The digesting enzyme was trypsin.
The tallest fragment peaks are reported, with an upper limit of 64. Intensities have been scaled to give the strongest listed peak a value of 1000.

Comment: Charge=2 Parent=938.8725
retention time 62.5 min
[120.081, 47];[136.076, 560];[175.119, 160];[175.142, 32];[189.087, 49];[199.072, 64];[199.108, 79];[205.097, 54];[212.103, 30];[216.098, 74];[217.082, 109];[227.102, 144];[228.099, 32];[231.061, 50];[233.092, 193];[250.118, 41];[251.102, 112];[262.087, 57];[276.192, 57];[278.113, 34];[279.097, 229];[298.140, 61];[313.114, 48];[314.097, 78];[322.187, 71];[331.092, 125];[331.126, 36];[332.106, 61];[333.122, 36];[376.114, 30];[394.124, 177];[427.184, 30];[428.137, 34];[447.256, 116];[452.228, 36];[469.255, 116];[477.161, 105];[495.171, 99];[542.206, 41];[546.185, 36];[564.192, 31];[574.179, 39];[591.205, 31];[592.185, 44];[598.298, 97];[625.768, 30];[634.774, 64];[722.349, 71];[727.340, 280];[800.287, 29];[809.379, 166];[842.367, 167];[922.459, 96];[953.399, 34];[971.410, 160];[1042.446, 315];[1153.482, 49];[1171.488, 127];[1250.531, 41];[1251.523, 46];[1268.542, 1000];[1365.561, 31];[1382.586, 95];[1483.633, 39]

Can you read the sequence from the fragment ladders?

Precursor (2+) at m/z 938.8725: neutral mass 1875.730 Da.

y series | from C-terminus | start H2O + H+ (19.018):
y1 175.119: +156.101 = R
y2 322.187: +147.068 = F
y3 469.255: +147.068 = F
y4 598.298: +129.043 = E
y5 727.340: +129.042 = E
y6 842.367: +115.027 = D
y7 971.410: +129.043 = E
y8 1042.446: +71.036 = A
y9 1171.488: +129.042 = E
y10 1268.542: +97.054 = P
y11 1382.586: +114.044 = N
y12 1483.633: +101.047 = T
Last y -> MH+ (whole peptide): 393.10 = residues not identified by this step

From the N-terminus, the b series, with one proton (1.007) as its origin:
b2 279.097: +278.090 = possibly D + Y, or F + M, or M + M(+15.99) (order not shown)
b3 394.124: +115.027 = D
b4 495.171: +101.047 = T

Reading, N- to C-terminus: [278.090]DTNPEAEDEEFFR (unresolved stretches are given as masses).

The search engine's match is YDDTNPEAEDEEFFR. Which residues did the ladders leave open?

278.090 = YD (calculated 278.090)
The peptide's calculated mass is 1875.744 Da.

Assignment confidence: 0.90
Assignments:
175.119	y1
322.187	y2
469.255	y3
598.298	y4
727.340	y5
842.367	y6
971.410	y7
1042.446	y8
1171.488	y9
1268.542	y10
634.774	y10^2+
1382.586	y11
1483.633	y12
279.097	b2
394.124	b3
495.171	b4
452.228	y3-17
953.399	y7-18
1153.482	y9-18
1250.531	y10-18
1251.523	y10-17
625.768	y10-18^2+
1365.561	y11-17
376.114	b3-18
477.161	b4-18
591.205	b5-18
592.185	b5-17
251.102	a2
189.087	int. DT-28
199.072	int. DT-18
199.108	int. PE-28
212.103	int. NP
216.098	int. TN
217.082	int. DT
227.102	int. PE
231.061	int. DD
298.140	int. PEA
313.114	int. DTN-18
314.097	int. DDT-18
331.126	int. DTN
332.106	int. DDT
427.184	int. PEAE
542.206	int. PEAED
120.081	F immonium
136.076	Y immonium